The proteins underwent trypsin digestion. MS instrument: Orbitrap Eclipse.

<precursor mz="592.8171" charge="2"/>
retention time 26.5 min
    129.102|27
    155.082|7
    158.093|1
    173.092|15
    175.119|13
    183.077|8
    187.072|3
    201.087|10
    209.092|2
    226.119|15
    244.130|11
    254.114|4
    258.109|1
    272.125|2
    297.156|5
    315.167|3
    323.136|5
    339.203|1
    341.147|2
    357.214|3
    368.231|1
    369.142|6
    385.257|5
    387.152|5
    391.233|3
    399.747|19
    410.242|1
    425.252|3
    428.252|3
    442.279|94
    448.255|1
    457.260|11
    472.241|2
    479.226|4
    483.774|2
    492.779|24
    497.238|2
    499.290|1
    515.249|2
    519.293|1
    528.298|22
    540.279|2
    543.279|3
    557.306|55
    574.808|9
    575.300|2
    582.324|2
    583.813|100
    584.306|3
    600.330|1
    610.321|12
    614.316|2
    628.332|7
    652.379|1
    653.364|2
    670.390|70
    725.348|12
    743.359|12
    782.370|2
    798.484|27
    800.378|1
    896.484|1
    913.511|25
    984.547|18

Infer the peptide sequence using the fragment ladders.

Precursor at m/z 592.8171 and 2+, hence neutral mass 1183.620 Da.

Reading from the C-terminal end, the y series starts at water plus a proton (19.018):
y1 175.119: +156.101 = R
y3 385.257: +210.138 = tentatively L/I + P, order unknown
y4 442.279: +57.022 = G
y5 557.306: +115.027 = D
y6 670.390: +113.084 = L/I
y7 798.484: +128.094 = K
y8 913.511: +115.027 = D
y9 984.547: +71.036 = A
The whole peptide (MH+) lies 200.08 above the last y ion, matching tentatively A + E, order unknown

Reading the b ions from the N-terminus, with a proton (1.007) as the start:
b2 201.087: +200.080 = tentatively A + E, order unknown
b3 272.125: +71.038 = A
b4 387.152: +115.027 = D
b5 515.249: +128.097 = K
b6 628.332: +113.083 = L/I
b7 743.359: +115.027 = D
b8 800.378: +57.019 = G
Between the last b ion and the whole peptide (MH+ - H2O): 366.24 = a stretch of undetermined residues

Putting the steps together: [200.080 Da]ADKLDG[210.138 Da]R. This is not a full sequence. I and L are not distinguished.

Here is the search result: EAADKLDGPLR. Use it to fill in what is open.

200.080: EA, 200.080 by calculation
210.138: PL, 210.137 by calculation
Whole peptide: calculated 1183.620 Da, measured 1183.620.

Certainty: 0.99
Assigned peaks:
m/z 155.08: int GP
m/z 158.09: y1-NH3
m/z 173.09: a2
m/z 175.12: y1
m/z 183.08: b2-H2O
m/z 187.07: int AD
m/z 201.09: b2
m/z 244.13: a3
m/z 254.11: b3-H2O
m/z 258.11: int AAD
m/z 272.13: b3
m/z 315.17: int ADK
m/z 357.21: int DKL
m/z 368.23: y3-NH3
m/z 369.14: b4-H2O
m/z 385.26: y3
m/z 387.15: b4
m/z 391.23: y7-NH3^2
m/z 399.75: y7^2
m/z 425.25: y4-NH3
m/z 428.25: int ADKL
m/z 442.28: y4
m/z 448.26: y8-H2O^2
m/z 457.26: y8^2
m/z 472.24: int DKLD
m/z 483.77: y9-H2O^2
m/z 492.78: y9^2
m/z 497.24: b5-H2O
m/z 515.25: b5
m/z 519.29: y10-H2O^2
m/z 528.30: y10^2
m/z 540.28: y5-NH3
m/z 557.31: y5
m/z 583.81: precursor-H2O^2
m/z 584.31: precursor-NH3^2
m/z 610.32: b6-H2O
m/z 628.33: b6
m/z 652.38: y6-H2O
m/z 653.36: y6-NH3
m/z 670.39: y6
m/z 725.35: b7-H2O
m/z 743.36: b7
m/z 782.37: b8-H2O
m/z 798.48: y7
m/z 800.38: b8
m/z 896.48: y8-NH3
m/z 913.51: y8
m/z 984.55: y9